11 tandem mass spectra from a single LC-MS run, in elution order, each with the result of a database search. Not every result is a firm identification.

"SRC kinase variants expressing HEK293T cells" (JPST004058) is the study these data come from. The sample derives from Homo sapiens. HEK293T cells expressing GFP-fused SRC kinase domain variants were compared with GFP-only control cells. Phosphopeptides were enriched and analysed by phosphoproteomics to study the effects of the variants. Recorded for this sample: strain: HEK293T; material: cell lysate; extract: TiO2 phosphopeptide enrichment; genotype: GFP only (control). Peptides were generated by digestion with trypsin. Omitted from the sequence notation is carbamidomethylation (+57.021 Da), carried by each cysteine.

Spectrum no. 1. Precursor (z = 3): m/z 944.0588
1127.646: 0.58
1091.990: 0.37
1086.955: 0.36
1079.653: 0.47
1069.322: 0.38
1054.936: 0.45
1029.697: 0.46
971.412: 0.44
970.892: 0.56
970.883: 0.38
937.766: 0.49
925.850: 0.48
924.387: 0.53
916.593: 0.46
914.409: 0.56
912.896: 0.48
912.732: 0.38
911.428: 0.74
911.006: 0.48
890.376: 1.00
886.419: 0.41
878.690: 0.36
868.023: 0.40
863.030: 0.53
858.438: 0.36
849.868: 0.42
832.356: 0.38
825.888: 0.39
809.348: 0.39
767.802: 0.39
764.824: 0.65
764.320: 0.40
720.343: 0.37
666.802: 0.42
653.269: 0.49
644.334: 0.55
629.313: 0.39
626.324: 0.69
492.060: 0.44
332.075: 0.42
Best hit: S[Phospho]RGSGHSQEQPAPQPSGGDPS[Phospho]PPQER [0.45]; SRGSGHS[Phospho]QEQPAPQPSGGDPS[Phospho]PPQER [0.05]; SRGS[Phospho]GHSQEQPAPQPSGGDPS[Phospho]PPQER [0.05]; other [0.45]
The doubt is over which residue is modified.
Peaks accounted for, assuming the first:
ion	m/z
y5	626.324
b14++	764.320
y14++	764.824
y7	890.376
y17++	912.896
b19++	970.892

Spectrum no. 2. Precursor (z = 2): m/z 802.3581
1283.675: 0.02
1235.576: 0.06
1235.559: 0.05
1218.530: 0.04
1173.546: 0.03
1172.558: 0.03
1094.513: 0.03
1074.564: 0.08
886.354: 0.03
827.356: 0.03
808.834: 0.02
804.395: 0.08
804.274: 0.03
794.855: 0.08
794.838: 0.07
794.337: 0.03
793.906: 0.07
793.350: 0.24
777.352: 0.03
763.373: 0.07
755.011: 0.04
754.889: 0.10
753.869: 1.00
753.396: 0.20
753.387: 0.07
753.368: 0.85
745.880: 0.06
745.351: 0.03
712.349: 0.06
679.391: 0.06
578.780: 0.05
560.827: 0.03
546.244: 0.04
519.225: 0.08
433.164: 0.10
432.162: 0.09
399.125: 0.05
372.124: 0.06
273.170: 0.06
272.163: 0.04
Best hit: CRDPPSNPVAAS[Phospho]PR [0.60]; other [0.40]
Peaks accounted for:
ion	m/z
b3	432.162
y7-H3PO4	679.391
p-H3PO4++	753.368
p-H3PO4++ iso1	753.869
p-H2O++	793.350
b7	827.356
y11-H3PO4	1074.564
b10	1094.513
y11	1172.558

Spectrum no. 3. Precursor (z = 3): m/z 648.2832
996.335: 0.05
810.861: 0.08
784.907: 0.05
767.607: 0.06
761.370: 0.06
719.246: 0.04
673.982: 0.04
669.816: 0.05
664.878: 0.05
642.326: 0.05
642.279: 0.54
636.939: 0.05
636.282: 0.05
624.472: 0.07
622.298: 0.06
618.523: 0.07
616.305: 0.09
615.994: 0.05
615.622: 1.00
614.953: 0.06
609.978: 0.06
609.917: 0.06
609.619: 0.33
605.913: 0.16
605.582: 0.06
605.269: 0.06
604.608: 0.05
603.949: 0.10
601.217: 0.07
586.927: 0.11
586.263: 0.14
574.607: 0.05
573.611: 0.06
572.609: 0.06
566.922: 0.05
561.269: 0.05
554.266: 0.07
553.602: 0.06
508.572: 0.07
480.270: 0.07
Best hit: EGHGS[Phospho]SSFDRELEREK [0.35]; EGHGSS[Phospho]SFDRELEREK [0.15]; EGHGSSS[Phospho]FDRELEREK [0.05]; other [0.45]
The doubt is over which residue is modified.
Peaks accounted for, assuming the first:
ion	m/z
y7++	480.270
y14+++	586.263
y15+++	605.269
p-H3PO4+++	615.622
p-H2O+++	642.279
y13-H3PO4++	761.370

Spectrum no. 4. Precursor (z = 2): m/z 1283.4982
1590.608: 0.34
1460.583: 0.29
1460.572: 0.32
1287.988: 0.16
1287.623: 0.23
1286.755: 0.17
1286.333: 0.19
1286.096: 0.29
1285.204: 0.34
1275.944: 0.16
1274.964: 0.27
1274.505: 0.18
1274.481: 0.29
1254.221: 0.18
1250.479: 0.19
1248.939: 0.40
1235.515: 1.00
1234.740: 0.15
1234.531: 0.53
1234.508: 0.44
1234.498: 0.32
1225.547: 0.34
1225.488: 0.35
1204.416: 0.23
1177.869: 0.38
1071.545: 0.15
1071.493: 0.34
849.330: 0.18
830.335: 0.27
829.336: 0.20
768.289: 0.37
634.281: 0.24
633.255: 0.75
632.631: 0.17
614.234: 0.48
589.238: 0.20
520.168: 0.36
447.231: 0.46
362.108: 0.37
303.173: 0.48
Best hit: GTMDDISQEEGSSQGEDSVS[Phospho]GSQR [0.60]; GTMDDISQEEGSSQGEDS[Phospho]VSGSQR [0.20]; GTMDDISQEEGSSQGEDSVSGS[Phospho]QR [0.10]
The doubt is over which residue is modified.
Peaks accounted for, assuming the first:
ion	m/z
y2	303.173
y4	447.231
b5	520.168
y5	614.234
b6	633.255
b8-H2O	830.335
p-H3PO4++	1234.508
b12	1250.479
p-H2O++	1274.481
p-NH3++	1274.964
y14	1460.572

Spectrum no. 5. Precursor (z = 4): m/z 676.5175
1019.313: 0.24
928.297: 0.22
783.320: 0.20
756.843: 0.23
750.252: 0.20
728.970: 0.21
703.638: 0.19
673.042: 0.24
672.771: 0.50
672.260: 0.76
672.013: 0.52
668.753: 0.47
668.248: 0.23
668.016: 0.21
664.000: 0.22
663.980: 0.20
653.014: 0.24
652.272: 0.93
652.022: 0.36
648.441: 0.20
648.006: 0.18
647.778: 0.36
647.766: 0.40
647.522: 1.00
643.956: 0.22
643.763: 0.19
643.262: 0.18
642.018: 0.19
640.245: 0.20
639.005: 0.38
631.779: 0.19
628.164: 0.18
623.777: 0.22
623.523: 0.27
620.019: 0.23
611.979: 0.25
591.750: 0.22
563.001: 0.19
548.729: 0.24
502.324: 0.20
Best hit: QNGS[Phospho]NDSDRYSDNEEDS[Phospho]KIELK [0.15]; QNGSNDS[Phospho]DRYSDNEEDS[Phospho]KIELK [0.15]; QNGSNDSDRYS[Phospho]DNEEDS[Phospho]KIELK [0.10]; other [0.60]
The doubt is over which residue is modified.
Peaks accounted for, assuming the first:
ion	m/z
y4	502.324
p-H3PO4++++	652.022
p-H3PO4++++ iso1	652.272
p-H2O++++	672.013
p-NH3++++	672.260

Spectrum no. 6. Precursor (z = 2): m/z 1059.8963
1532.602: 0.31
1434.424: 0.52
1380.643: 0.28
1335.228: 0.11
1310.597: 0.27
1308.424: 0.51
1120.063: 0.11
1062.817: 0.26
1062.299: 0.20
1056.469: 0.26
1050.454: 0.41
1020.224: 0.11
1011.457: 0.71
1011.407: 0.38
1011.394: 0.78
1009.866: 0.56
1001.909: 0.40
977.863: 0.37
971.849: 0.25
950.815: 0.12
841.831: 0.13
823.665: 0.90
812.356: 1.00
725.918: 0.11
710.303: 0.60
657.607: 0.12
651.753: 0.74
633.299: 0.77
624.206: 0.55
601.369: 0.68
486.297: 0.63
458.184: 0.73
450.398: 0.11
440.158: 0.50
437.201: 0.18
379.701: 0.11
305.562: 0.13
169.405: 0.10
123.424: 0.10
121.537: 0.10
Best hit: CQS[Phospho]VSS[Phospho]AGELETENYER [0.25]; CQSVS[Phospho]S[Phospho]AGELETENYER [0.15]; CQS[Phospho]VS[Phospho]SAGELETENYER [0.15]; other [0.45]
The doubt is over which residue is modified.
Peaks accounted for, assuming the first:
ion	m/z
y5	710.303
b11	1308.424
y11	1310.597

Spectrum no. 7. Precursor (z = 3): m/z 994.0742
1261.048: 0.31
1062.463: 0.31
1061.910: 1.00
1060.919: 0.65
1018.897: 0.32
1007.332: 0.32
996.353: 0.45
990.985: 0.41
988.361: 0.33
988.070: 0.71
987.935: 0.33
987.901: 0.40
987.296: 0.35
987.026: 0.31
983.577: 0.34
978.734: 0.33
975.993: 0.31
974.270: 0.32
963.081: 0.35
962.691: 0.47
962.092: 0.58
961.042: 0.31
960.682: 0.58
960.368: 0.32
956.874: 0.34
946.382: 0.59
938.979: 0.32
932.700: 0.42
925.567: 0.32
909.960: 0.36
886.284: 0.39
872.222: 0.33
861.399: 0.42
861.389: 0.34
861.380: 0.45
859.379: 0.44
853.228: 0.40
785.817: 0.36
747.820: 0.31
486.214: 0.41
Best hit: ALEEGDGSVSGSS[Phospho]PRSDIS[Phospho]QPASQDGMR [0.15]; ALEEGDGSVSGSSPRS[Phospho]DIS[Phospho]QPASQDGMR [0.15]; ALEEGDGSVSGS[Phospho]SPRSDIS[Phospho]QPASQDGMR [0.05]; ALEEGDGSVSGSS[Phospho]PRS[Phospho]DISQPASQDGMR [0.05]; other [0.60]
The doubt is over which residue is modified.
Peaks accounted for, assuming the first:
ion	m/z
y9-H2O++	486.214
y8	861.389
y26+++	932.700
y16++	946.382
p-H2O+++	988.070
y19++	1061.910
y20-H3PO4++	1062.463

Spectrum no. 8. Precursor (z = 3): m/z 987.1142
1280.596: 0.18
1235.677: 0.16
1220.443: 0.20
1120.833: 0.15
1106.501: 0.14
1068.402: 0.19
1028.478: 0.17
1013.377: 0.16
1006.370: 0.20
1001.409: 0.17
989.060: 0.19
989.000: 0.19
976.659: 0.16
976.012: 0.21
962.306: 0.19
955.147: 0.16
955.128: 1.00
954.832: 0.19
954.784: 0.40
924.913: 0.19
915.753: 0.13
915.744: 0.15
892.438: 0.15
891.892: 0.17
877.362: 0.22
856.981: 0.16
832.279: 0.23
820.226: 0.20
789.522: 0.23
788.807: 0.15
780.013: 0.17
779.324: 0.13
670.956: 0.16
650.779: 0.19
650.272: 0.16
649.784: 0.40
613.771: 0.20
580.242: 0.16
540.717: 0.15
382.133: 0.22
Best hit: TLS[Phospho]PTPASATAPTSQGIPTSDEEST[Phospho]PKK [0.15]; TLSPT[Phospho]PASATAPTSQGIPTSDEEST[Phospho]PKK [0.10]; TLS[Phospho]PTPASATAPTSQGIPTSDEES[Phospho]TPKK [0.10]; TLSPT[Phospho]PASATAPTSQGIPTSDEES[Phospho]TPKK [0.05]; other [0.60]
The doubt is over which residue is modified.
Peaks accounted for, assuming the first:
ion	m/z
b3	382.133
b5	580.242
y11++	649.784
y17-H3PO4++	892.438
y21++	1106.501
y25-H2O++	1280.596

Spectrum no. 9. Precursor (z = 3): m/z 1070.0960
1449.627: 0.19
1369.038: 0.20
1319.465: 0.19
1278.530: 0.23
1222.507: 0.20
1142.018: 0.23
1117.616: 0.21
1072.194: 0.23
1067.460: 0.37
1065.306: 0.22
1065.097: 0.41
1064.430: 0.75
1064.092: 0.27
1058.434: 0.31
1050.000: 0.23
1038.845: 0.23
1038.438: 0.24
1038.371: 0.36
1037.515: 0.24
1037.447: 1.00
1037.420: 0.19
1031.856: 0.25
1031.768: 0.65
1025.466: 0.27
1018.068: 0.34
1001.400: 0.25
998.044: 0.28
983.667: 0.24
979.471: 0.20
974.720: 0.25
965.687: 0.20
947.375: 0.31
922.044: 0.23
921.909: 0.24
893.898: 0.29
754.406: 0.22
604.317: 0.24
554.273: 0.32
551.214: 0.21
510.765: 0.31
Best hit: no reliable match

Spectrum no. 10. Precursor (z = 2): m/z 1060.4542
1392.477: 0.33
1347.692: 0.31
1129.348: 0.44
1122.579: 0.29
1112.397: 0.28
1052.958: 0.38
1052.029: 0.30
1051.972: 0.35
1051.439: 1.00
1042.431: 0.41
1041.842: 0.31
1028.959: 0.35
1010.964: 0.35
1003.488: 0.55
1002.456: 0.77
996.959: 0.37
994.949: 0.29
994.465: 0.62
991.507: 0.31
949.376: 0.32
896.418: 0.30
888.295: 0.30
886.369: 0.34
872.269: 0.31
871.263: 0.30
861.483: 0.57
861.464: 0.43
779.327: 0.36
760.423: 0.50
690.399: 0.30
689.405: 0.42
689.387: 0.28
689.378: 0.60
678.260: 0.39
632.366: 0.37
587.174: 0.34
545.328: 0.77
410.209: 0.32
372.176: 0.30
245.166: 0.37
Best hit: EELM[Oxidation]S[Phospho]SDLEETAGSTSIPK [0.65]; EELM[Oxidation]SS[Phospho]DLEETAGSTSIPK [0.25]
The doubt is over which residue is modified.
Peaks accounted for, assuming the first:
ion	m/z
b3	372.176
y5	545.328
y6	632.366
y7	689.387
y8	760.423
y9	861.464
p-H2O++	1051.439
b9-H2O	1112.397

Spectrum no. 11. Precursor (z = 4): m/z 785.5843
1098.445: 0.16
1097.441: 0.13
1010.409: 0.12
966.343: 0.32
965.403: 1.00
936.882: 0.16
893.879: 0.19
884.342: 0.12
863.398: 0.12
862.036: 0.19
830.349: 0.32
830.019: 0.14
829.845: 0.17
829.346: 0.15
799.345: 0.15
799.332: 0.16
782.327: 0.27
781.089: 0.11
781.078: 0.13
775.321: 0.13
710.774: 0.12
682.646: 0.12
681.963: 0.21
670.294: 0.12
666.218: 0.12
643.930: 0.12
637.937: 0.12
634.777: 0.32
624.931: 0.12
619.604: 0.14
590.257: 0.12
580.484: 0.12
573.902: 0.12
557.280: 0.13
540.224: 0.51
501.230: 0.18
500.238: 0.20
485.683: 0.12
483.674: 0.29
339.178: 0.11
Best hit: KDS[Phospho]EEEVSLLGSQDIEEGNHQVEDGCR [0.55]; other [0.45]
Peaks accounted for:
ion	m/z
b8-H2O++	483.674
b9-H3PO4++	500.238
b9-H2O++	540.224
y16+++	624.931
y17+++	643.930
p-H2O++++	781.078
b14++	799.332
b7-H3PO4	799.345
y14++	829.346
y14++ iso1	829.845
y14++ iso2	830.349
y16++	936.882
y17++	965.403
b8-H2O	966.343
b9	1097.441
b9 iso1	1098.445